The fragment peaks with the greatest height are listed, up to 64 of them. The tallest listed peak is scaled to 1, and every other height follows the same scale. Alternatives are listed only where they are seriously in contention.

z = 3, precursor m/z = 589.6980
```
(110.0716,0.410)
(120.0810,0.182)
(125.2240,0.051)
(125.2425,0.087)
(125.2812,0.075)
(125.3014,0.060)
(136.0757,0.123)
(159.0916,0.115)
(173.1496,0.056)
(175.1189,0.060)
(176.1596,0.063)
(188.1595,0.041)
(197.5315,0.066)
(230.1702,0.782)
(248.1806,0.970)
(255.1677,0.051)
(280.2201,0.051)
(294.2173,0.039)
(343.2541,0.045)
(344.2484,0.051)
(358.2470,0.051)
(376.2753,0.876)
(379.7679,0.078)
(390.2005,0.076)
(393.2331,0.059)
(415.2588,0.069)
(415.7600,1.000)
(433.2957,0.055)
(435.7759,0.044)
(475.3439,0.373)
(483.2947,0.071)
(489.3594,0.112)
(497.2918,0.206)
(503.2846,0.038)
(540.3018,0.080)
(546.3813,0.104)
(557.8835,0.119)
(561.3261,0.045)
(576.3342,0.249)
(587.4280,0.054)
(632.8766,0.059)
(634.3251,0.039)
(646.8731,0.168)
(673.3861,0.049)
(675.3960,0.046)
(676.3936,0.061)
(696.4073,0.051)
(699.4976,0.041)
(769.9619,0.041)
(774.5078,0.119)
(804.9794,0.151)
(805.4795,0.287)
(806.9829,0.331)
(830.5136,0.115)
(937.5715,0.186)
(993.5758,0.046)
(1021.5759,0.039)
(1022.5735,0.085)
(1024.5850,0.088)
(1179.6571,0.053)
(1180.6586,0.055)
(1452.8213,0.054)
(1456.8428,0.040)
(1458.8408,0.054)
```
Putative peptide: [TMT6plex]-K[TMT6plex]QDYWLVK[TMT6plex]
Match confidence: 99%
Molecular formula: C76[13C]12H138N15[15N]3O19
Calculated monoisotopic mass: 1766.0699 Da
Error: +1.3 ppm
Intensity explained: 47%
Backbone bonds with an ion: 7 of 7
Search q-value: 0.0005
Protein match: Cathepsin L.1 (ctsl.1, A0A8C5F9U9)
Organism: Gadus morhua
Measured neutral mass: 1766.072 Da
Marked peaks: y1 at 376.2753; y2 at 475.3439; y4 at 774.5078; y5 at 937.5715; y7 at 1180.6586; b1 at 587.4280; b1^2 at 294.2173; b2^2 at 358.2470; b3 at 830.5136; b3^2 at 415.7600; b4 at 993.5758; b4^2 at 497.2918; b5 at 1179.6571; b6^2 at 646.8731; b7^2 at 696.4073; immonium Y at 136.0757; immonium W at 159.0916; tag ion at 230.1702

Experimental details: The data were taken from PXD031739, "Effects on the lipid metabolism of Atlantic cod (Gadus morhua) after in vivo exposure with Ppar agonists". The analysed material came from Gadus morhua. Conditions of this sample: material: liver. Proteolysis was carried out with trypsin. These are HCD spectra acquired on Q Exactive.